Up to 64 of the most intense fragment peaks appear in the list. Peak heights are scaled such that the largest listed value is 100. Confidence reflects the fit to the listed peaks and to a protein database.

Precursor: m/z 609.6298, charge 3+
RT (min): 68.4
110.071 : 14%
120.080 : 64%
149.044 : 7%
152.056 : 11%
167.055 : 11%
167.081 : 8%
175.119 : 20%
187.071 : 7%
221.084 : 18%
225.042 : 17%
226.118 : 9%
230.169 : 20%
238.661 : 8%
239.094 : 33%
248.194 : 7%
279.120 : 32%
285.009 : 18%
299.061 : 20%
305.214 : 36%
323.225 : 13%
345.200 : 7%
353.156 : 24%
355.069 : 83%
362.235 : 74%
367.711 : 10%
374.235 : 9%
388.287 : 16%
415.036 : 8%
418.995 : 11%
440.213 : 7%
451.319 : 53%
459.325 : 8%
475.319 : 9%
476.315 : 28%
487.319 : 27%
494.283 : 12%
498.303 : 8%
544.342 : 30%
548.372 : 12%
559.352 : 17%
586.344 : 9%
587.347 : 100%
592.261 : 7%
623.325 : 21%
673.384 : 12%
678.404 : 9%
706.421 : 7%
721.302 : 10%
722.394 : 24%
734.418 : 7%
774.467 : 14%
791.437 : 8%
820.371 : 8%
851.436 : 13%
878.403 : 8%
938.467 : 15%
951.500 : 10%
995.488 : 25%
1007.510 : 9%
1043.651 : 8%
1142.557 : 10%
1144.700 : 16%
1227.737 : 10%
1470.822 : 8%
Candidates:
1) (+304.21)-GPQFGSEVELRHS(+79.97) (confidence 0.99)
Modifications: a TMTpro tag on the N-terminus and phosphorylation on S13
Error: -0.5 ppm
Bonds covered: 7 of 12
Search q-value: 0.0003
From protein: Angiotensin-converting enzyme (Ace, P09470)
Position in protein: 1300-1312
Protein's organism: Mus musculus
Neutral mass: 1825.868 Da
Residues the ladder does not order: P2-Q3, S6-E7, L10-S13
Interpreted peaks:
- 110.071: Imm-H
- 120.080: Imm-F
- 305.214: cleaved tag
- 362.235: b1
- 494.283: y4-H3PO4
- 498.303: int. VELR
- 559.352: a3
- 587.347: b3
- 592.261: y4
- 623.325: y5-H3PO4
- 706.421: a4
- 721.302: y5
- 722.394: y6-H3PO4
- 734.418: b4
- 791.437: b5
- 820.371: y6
- 851.436: y7-H3PO4
- 938.467: y8-H3PO4
- 995.488: y9-H3PO4
- 1007.510: b7
- 1142.557: y10-H3PO4

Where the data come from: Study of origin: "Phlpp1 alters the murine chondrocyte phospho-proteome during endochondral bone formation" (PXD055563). Species: Mus musculus. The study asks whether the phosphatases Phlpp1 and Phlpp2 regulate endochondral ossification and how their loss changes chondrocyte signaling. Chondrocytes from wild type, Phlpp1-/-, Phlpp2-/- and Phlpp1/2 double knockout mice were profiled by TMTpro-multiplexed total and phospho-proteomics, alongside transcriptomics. Digestion protease: trypsin. Acquisition instrument: Orbitrap Fusion Lumos.